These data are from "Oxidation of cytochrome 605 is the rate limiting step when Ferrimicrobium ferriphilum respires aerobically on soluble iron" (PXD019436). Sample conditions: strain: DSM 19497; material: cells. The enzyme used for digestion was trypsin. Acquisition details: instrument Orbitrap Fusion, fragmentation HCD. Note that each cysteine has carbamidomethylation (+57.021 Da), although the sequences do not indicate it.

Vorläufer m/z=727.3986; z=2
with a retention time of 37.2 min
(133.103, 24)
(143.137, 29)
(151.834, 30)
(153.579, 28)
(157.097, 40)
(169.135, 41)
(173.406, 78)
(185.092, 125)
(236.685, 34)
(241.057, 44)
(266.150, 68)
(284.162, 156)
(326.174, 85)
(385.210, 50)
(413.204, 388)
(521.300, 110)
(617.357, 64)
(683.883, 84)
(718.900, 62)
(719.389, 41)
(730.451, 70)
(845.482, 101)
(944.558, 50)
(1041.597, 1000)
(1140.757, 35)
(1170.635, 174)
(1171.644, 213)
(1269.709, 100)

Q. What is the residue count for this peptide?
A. It has 13 residues.

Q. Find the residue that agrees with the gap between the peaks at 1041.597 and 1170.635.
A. The spacing comes out at 129.038. That corresponds to glutamate (E), residue mass 129.043.

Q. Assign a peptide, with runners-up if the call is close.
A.
1. SPVEPVDIVETLR - high, 99%

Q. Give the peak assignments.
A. 157.097 is a2+; 185.092 is b2+; 266.150 is b3-H2O+; 284.162 is b3+; 326.174 is internal PVE; 385.210 is a4+; 413.204 is b4+; 521.300 is y9++; 617.357 is y5+; 683.883 is y12++; 730.451 is y6+; 845.482 is y7+; 944.558 is y8+; 1041.597 is y9+; 1170.635 is y10+; 1171.644 is y10+ isotope; 1269.709 is y11+